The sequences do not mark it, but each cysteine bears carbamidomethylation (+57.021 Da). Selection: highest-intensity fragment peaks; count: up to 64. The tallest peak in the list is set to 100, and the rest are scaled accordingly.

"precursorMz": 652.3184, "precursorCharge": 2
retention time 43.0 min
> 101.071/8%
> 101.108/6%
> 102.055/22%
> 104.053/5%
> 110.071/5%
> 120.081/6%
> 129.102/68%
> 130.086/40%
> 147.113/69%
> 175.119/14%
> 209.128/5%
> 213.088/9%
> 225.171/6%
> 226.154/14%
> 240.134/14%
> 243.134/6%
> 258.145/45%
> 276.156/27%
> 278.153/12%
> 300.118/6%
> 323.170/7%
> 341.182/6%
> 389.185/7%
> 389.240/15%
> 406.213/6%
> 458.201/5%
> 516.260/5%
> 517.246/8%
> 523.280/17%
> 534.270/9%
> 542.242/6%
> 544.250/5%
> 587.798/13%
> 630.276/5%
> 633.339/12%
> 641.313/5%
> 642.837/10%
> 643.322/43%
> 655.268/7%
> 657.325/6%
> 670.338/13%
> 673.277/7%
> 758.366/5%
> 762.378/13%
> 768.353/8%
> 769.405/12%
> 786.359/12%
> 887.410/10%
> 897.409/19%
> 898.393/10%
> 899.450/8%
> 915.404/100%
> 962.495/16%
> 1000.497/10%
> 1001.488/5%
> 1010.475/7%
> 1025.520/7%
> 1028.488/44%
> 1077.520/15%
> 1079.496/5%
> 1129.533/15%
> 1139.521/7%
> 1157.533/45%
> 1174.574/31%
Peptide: EEEREIEIEK 99%
Formula: C54H90N14O23
Calculated monoisotopic mass: 1302.6303 Da
Precursor mass error: -6.2 ppm
Intensity explained: 65%
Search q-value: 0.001
From protein: FERM domain-containing protein (DPMN_055454, A0A9D4CQT9)
Residues: 494-503
Cleavage: one end was not made by the enzyme
Fragment matches: 915.404 b7, 147.113 y1, 129.102 y1-H2O, 1157.533 b9, 258.145 y2-H2O, 1028.488 b8, 643.322 parent-H2O++, 130.086 y1-NH3, 276.156 y2, 102.055 a1, 523.280 y8++, 389.240 y3, 1129.533 a9, 587.798 y9++, 786.359 b6, 887.410 a7, 1000.497 a8, 768.353 b6-H2O, 655.268 b5-H2O, 673.277 b5, 1010.475 b8-H2O, 1139.521 b9-H2O, 101.108 immonium K, 243.134 int. EI, 458.201 b7++, 758.366 a6

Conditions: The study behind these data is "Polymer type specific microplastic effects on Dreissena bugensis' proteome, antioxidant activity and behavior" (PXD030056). Sample organism: Dreissena rostriformis bugensis. The sample: material: digestive gland. Cleavage enzyme: trypsin. MS used: Q Exactive HF-X.